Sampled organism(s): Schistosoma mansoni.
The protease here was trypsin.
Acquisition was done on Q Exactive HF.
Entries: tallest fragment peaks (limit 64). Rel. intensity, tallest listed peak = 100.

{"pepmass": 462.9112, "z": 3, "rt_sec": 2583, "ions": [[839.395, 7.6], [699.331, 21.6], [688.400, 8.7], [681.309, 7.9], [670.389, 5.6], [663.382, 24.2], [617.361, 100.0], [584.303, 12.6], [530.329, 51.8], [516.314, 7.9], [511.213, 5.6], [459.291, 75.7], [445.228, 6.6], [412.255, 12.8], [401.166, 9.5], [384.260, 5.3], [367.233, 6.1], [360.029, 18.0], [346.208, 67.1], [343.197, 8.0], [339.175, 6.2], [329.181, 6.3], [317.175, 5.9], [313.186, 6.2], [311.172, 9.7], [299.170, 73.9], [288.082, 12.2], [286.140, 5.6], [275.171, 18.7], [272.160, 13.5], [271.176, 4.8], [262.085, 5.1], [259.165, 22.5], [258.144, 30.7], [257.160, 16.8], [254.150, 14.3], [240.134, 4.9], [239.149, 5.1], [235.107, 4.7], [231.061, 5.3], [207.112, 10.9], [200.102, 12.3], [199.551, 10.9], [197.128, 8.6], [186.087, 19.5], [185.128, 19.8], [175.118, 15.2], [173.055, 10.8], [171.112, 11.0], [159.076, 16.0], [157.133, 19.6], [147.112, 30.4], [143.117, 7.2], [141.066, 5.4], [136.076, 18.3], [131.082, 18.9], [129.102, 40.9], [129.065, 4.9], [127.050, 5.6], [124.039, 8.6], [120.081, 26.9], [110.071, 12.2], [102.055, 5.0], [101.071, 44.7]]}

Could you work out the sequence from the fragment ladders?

The precursor at m/z 462.9112 with charge 3+ has a neutral mass of 1385.712 Da.

y series | from C-terminus | start H2O + H+ (19.018):
y1 147.112: +128.094 = K
y2 275.171: +128.059 = Q
y3 346.208: +71.037 = A
y4 459.291: +113.083 = L/I
y5 530.329: +71.038 = A
y6 617.361: +87.032 = S
y7 688.400: +71.039 = A
From the last y ion to the intact peptide (MH+): 698.32 = an unread stretch

For the b series, read from the N-terminus and start from a proton (1.007):
b2 171.112: +170.105 = maybe A + V, or G + L/I; order not shown
b3 299.170: +128.058 = Q
b4 412.255: +113.085 = L/I
b6 584.303: +172.048 = maybe D + G; order not shown
b7 699.331: +115.028 = D

Putting the steps together: [170.105]QL[172.048]DASALAQK. This is not a full sequence. I and L are not distinguished.

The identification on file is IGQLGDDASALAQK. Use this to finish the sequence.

The gap of 170.105 is IG, calculated 170.106.
The gap of 172.048 is GD, calculated 172.048.
Calculated mass 1385.715 Da; observed 1385.712 Da.

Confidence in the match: confident
Peak labels:
- Q immonium, 101.071
- y1-H2O, 129.102
- internal AS-CO, 131.082
- internal AS-H2O, 141.066
- a2, 143.117
- y1, 147.112
- internal AL-CO, 157.133
- internal AS, 159.076
- b2, 171.112
- internal GD, 173.055
- internal AL, 185.128
- internal GQ, 186.087
- internal AQ, 200.102
- internal DD, 231.061
- internal SAL-H2O, 254.150
- y2-H2O, 257.160
- y2-NH3, 258.144
- a3, 271.176
- internal SAL, 272.160
- y2, 275.171
- internal LGD, 286.140
- internal GDD, 288.082
- b3, 299.170
- internal LAQ, 313.186
- y3-NH3, 329.181
- internal ASAL, 343.197
- y3, 346.208
- a4, 384.260
- internal LGDD, 401.166
- b4, 412.255
- y4, 459.291
- y5, 530.329
- b6, 584.303
- y6, 617.361
- y7-H2O, 670.389
- y7, 688.400
- b7, 699.331
- b9-H2O, 839.395